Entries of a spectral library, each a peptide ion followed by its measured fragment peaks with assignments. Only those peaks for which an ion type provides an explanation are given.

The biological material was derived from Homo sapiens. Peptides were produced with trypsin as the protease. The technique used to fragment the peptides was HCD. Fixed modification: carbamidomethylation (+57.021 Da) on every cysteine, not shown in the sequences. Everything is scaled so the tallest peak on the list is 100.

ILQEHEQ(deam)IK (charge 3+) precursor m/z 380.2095
[199.181,46] <a2>
[260.197,50] <y2>
[328.173,7] <y5++>
[371.229,13] <y3-H2O>
[378.140,24] <internal EHE-H2O>
[389.239,23] <y3>
[396.151,18] <internal EHE>
[447.718,53] <y7-H2O++>
[448.214,100] <y7-NH3++>
[513.268,56] <y8++>
[518.278,27] <y4>
[525.193,17] <internal EHEQ(deam)>
[655.341,43] <y5>
[784.382,48] <y6>
[879.415,8] <b7>
[895.418,15] <y7-NH3>
[912.437,13] <y7>
How sure: 0.99

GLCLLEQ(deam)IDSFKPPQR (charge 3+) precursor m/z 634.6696
[199.180,46] <internal LL-CO>
[215.139,11] <internal LE-CO>
[227.175,25] <internal LL>
[243.134,11] <internal LE>
[246.127,23] <internal LC-CO>
[274.122,11] <internal LC>
[316.149,5] <internal IDS>
[331.143,24] <b3>
[372.177,8] <internal LEQ(deam)>
[387.207,6] <internal LCL>
[400.234,7] <y3>
[430.243,5] <y7++>
[444.228,6] <b4>
[480.256,5] <y4-NH3>
[487.755,6] <y8++>
[497.283,100] <y4>
[544.297,13] <y9++>
[599.817,6] <y10-H2O++>
[608.345,6] <y5-NH3>
[608.821,12] <y10++>
[625.379,15] <y5>
[664.339,10] <y11-H2O++>
[673.341,36] <y11++>
[729.884,50] <y12++>
[772.449,12] <y6>
[786.425,26] <y13++>
[859.479,21] <y7>
[866.441,19] <y14++>
[974.505,29] <y8>
[1087.582,14] <y9>
[1216.632,7] <y10>
[1345.676,8] <y11>
How sure: 0.99

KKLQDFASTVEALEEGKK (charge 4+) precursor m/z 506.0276
[120.080,61] <imm. F>
[129.102,100] <b2++>
[130.086,19] <y1-NH3>
[147.113,35] <y1>
[157.133,17] <internal AL-CO>
[161.092,11] <internal ST-CO>
[171.076,10] <internal ST-H2O>
[173.128,33] <internal TV-CO>
[185.128,12] <internal AL>
[186.123,43] <internal GK>
[189.087,18] <internal ST>
[201.123,23] <internal TV>
[229.118,20] <internal VE>
[235.107,22] <internal DF-CO>
[242.151,9] <internal LQ>
[243.134,13] <internal LE>
[244.093,12] <internal QD>
[257.197,11] <b2>
[263.103,19] <internal DF>
[275.207,16] <y2>
[286.655,14] <y5-H2O++>
[297.156,11] <internal EGK-H2O>
[300.155,14] <internal VEA>
[315.167,11] <internal EGK>
[332.228,45] <y3>
[352.204,13] <y6++>
[387.720,14] <y7++>
[443.238,17] <y8-H2O++>
[443.260,21] <y4-H2O>
[461.271,52] <y4>
[501.274,20] <b9-H2O++>
[501.776,23] <y9++>
[510.280,16] <b9++>
[550.813,9] <b10-H2O++>
[572.303,28] <y5-H2O>
[590.313,85] <y5>
[595.821,9] <y11++>
[613.365,18] <b5>
[624.335,13] <b11++>
[703.397,63] <y6>
[774.434,65] <y7>
[831.474,13] <b7>
How sure: 0.99

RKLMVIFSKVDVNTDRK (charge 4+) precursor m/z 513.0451
[120.081,35] <imm. F>
[129.102,100] <y1-H2O>
[147.112,15] <y1>
[285.202,13] <b2>
[303.213,47] <y2>
[315.202,12] <internal SKV>
[398.287,18] <b3>
[418.238,11] <y3>
[462.270,25] <internal FSKV>
[473.751,12] <y8++>
[519.287,36] <y4>
[537.796,22] <y9++>
[581.312,31] <y10++>
[600.400,50] <a5>
[616.303,13] <y5-NH3>
[628.395,63] <b5>
[633.329,47] <y5>
[646.338,12] <y11-NH3++>
[654.846,46] <y11++>
[711.388,22] <y12++>
[711.890,23] <y12++ 13C>
[713.484,14] <a6>
[732.398,39] <y6>
[741.477,18] <b6>
[847.425,61] <y7>
[946.491,51] <y8>
How sure: 0.99

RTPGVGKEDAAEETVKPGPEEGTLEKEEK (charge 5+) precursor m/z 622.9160
[129.102,100] <y1-H2O>
[130.086,11] <y1-NH3>
[147.112,14] <y1>
[155.081,7] <internal PG>
[186.124,12] <internal GK>
[187.071,7] <internal DA>
[227.102,12] <internal PE>
[258.145,11] <y2-H2O>
[258.156,9] <b2>
[276.155,16] <y2>
[316.114,6] <internal EDA>
[381.177,6] <internal PGPE>
[387.187,9] <y3-H2O>
[412.231,9] <b4>
[470.747,8] <b9++>
[483.303,9] <a5>
[506.266,7] <b10++>
[511.298,22] <b5>
[533.293,16] <y4>
[541.784,9] <b11++>
[568.318,19] <b6>
[606.304,18] <b12++>
[608.314,6] <b18+++>
[608.649,9] <b18+++ 13C>
[619.312,6] <p-H2O^5>
[619.513,12] <p-NH3^5>
[644.332,5] <y5-H2O>
[644.817,7] <y11++>
[662.337,12] <y5>
[670.828,14] <b13++>
[673.330,7] <y12++>
[683.681,6] <b20+++>
[696.417,7] <b7>
[712.340,14] <b14-H2O++>
[712.847,16] <b14-H2O++ 13C>
[721.352,11] <b14++>
[721.853,43] <y13++>
[726.696,7] <b21+++>
[745.702,10] <b22+++>
[770.885,11] <b15++>
[775.419,14] <y6>
[785.900,7] <y14++>
[835.437,6] <y15++>
[876.469,6] <y7>
[933.487,6] <y8>
[950.477,7] <y17++>
[1015.011,8] <y18++>
[1062.529,6] <y9>
[1442.711,6] <y13>
How sure: 0.99